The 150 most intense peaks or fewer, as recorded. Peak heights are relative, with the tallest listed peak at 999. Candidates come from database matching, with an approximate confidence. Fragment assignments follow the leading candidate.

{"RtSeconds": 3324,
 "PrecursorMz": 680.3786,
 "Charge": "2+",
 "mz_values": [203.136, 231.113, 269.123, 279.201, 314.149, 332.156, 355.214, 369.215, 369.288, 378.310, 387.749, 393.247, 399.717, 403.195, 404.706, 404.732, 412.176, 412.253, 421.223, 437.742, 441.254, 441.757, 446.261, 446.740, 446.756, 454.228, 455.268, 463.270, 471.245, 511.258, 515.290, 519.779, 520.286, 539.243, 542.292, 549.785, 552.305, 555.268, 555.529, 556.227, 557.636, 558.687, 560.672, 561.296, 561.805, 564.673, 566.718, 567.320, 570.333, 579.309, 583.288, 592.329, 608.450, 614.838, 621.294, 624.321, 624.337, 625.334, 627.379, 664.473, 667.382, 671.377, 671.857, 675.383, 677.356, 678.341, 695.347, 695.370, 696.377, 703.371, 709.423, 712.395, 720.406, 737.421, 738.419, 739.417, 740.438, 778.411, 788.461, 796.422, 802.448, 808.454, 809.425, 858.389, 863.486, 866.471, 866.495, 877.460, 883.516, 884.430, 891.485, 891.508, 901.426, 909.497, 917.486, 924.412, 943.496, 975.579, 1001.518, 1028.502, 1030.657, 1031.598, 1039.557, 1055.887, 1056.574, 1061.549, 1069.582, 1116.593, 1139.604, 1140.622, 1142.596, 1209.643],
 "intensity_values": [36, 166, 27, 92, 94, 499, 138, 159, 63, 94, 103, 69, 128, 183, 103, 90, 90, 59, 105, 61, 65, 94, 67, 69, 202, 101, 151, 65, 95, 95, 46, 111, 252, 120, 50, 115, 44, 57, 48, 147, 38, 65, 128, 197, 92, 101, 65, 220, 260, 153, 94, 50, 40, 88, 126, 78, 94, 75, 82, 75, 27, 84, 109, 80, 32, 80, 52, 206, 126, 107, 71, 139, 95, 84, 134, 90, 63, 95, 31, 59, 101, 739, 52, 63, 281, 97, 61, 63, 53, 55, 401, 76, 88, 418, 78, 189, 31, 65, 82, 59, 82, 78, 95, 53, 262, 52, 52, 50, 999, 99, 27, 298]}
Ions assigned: 203.136 [y2], 552.305 [y5], 567.320 [b5], 624.337 [b6], 737.421 [b7], 808.454 [b8], 909.497 [b9], 1056.574 [b10], 891.485 [b9-18], 1039.557 [b10-17], 1139.604 [b11-18], 709.423 [a7], 671.377 [precursor-18^2], 454.228 [internal PVEQ], 625.334 [b6 iso1]
Call: IPVEQGLATFTAL - very strong
Mods: none
Elemental formula: C63H102N14O19
Error: -1.4 ppm
Share of listed intensity explained: 28%
Cleavages seen: 7 of 12
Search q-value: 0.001
Source protein: Acylamino-acid-releasing enzyme (CCNA_02065, A0A0H3C9P9)
Measured neutral mass: 1358.743 Da
Peptide ends: one end was not made by the enzyme

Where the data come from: Sample origin: Caulobacter vibrioides NA1000. Experimental condition: strain: NA1000; medium: PYE. Protein digestion was performed with trypsin. MS instrument: timsTOF Pro.